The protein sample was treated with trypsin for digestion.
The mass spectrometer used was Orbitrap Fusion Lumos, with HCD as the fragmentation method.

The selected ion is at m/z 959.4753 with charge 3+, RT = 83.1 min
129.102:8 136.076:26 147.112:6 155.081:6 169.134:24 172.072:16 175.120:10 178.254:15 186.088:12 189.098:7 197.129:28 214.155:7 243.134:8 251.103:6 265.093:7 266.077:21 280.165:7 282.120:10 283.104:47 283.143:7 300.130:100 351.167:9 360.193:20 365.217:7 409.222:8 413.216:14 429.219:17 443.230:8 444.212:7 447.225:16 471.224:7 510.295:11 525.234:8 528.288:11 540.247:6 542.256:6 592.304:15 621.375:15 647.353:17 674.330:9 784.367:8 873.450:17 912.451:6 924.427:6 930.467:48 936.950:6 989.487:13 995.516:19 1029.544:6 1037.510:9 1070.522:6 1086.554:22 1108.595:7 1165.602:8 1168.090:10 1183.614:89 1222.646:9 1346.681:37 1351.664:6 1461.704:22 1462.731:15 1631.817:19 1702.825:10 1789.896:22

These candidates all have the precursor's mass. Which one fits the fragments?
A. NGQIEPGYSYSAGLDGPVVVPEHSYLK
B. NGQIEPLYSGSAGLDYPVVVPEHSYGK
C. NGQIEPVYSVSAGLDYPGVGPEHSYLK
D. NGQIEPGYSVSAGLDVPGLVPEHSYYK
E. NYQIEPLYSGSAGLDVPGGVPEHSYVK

C, NGQIEPVYSVSAGLDYPGVGPEHSYLK. In terms of matched b and y ions, the counts are 9 for A, 6 for B, 19 for C, 6 for D and 1 for E.

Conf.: 99%
Marked peaks: 147.11 (y1) | 510.30 (y4) | 647.35 (y5) | 873.45 (y7) | 930.47 (y8) | 1029.54 (y9) | 1086.55 (y10) | 1183.61 (y11) | 592.30 (y11++) | 1346.68 (y12) | 1461.70 (y13) | 1631.82 (y15) | 1702.83 (y16) | 1789.90 (y17) | 1168.09 (y22++) | 172.07 (b2) | 300.13 (b3) | 413.22 (b4) | 542.26 (b5) | 129.10 (y1-H2O) | 912.45 (y8-H2O) | 1165.60 (y11-H2O) | 282.12 (b3-H2O) | 283.10 (b3-NH3) | 525.23 (b5-NH3) | 1070.52 (b10-NH3) | 155.08 (int PG) | 169.13 (int PV-CO) | 186.09 (int GQ) | 197.13 (int PV) | 243.13 (int IE) | 251.10 (int YS) | 360.19 (int PVY) | 447.23 (int PVYS) | 136.08 (immonium Y)
Further peaks fit a co-eluting peptide: YFQQENLGTTDLVFSR (2+, m/z 959.47): 175.12 (y1) | 409.22 (y3) | 621.38 (y5) | 995.52 (y9) | 1108.60 (y10) | 1222.65 (y11)